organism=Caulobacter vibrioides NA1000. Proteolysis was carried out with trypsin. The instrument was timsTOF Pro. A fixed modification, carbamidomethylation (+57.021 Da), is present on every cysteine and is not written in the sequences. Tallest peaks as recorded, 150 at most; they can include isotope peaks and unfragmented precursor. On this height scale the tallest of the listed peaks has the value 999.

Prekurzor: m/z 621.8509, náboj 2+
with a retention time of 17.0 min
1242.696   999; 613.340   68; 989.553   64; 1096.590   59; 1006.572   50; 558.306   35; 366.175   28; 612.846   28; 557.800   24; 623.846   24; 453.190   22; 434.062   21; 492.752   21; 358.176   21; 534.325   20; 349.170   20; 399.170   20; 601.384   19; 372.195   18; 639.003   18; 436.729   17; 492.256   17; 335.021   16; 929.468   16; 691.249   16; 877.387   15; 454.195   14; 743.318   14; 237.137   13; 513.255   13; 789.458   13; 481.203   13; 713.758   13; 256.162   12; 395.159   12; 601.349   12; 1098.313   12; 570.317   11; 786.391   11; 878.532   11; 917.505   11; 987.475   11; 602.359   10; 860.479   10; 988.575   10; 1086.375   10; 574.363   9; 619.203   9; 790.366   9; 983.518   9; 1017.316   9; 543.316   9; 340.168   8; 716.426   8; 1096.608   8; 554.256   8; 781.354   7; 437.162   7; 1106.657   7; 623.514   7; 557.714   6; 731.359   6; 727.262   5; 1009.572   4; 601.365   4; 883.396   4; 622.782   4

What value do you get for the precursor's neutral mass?
Multiplying (m/z − 1.00728) by 2 gives a neutral mass of 1241.687 Da.

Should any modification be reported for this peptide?
None.

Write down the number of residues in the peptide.
A total of 10 residues.

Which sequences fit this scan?
HVEFREGKIK
Confidence in the match: confident

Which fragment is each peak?
237.14 (b2) | 366.18 (b3) | 492.26 (b8++) | 513.26 (b4) | 574.36 (y5) | 612.85 (precursor-H2O++) | 613.34 (precursor-NH3++) | 781.35 (b6-NH3) | 983.52 (b8) | 988.58 (y8-H2O) | 989.55 (y8-NH3) | 1006.57 (y8) | 1096.59 (b9) | 1242.70 (precursor)

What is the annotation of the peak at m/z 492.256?
The signal at m/z 492.256 corresponds to b8++, namely the first 8 residues (HVEFREGK), charge 2+.